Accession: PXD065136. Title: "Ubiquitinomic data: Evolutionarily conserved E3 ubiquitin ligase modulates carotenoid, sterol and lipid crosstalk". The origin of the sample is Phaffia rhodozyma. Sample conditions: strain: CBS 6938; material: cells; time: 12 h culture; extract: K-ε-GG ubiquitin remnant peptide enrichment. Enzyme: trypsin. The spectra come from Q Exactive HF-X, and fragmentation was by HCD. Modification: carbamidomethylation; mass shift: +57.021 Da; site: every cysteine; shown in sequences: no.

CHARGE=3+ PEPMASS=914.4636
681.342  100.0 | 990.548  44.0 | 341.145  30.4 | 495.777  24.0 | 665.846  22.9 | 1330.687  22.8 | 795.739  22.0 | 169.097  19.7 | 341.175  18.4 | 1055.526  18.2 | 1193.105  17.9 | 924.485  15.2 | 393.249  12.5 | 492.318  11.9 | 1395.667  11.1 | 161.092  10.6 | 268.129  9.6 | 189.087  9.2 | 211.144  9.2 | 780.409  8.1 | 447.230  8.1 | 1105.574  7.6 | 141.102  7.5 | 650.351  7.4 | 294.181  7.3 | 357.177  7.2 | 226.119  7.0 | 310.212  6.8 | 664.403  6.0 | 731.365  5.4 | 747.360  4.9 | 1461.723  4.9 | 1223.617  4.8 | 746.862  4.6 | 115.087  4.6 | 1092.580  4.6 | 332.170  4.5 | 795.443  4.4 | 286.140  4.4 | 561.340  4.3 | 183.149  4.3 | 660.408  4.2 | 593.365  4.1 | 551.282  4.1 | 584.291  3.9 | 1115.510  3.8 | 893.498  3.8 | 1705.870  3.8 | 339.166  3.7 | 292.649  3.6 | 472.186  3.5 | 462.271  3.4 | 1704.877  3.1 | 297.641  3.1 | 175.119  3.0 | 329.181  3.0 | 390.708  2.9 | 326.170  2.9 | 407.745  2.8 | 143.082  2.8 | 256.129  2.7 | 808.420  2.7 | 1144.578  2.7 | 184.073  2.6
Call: TSPAPPVVVTAMEMPQDPLVPHGSGAR
Est. probability: 0.99
PTMs: none
Chemical formula: C119H193N33O37S2
Monoisotopic mass: 2740.3677 Da
Precursor mass error: +0.5 ppm
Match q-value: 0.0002
Measured neutral mass: 2740.369 Da
Peak identities: {"y7": 681.342, "y10": 990.548, "internal PQD": 341.145, "y10^2": 495.777, "y13^2": 665.846, "y13": 1330.687, "internal PA": 169.097, "y7^2": 341.175, "y23^2": 1193.105, "internal PPVV": 393.249, "internal PPVVV": 492.318, "a2": 161.092, "b3-18": 268.129, "b2": 189.087, "internal PL": 211.144, "y8": 780.409, "y5": 447.230, "y11": 1105.574, "internal PA-28": 141.102, "b7": 650.351, "internal PPV": 294.181, "b4": 357.177, "internal PQ": 226.119, "internal PLV": 310.212, "y14^2": 731.365, "y14": 1461.723, "y7-18^2": 332.170, "b3": 286.140, "internal PAPPVV": 561.340, "internal PL-28": 183.149, "internal PPVVVT": 593.365, "b6": 551.282, "y6": 584.291, "y9": 893.498, "b4-18": 339.166, "y6^2": 292.649, "internal MPQD": 472.186, "internal PAPPV": 462.271, "y1": 175.119, "a4": 329.181, "y8^2": 390.708, "internal DPL": 326.170, "internal SPA": 256.129, "y22^2": 1144.578}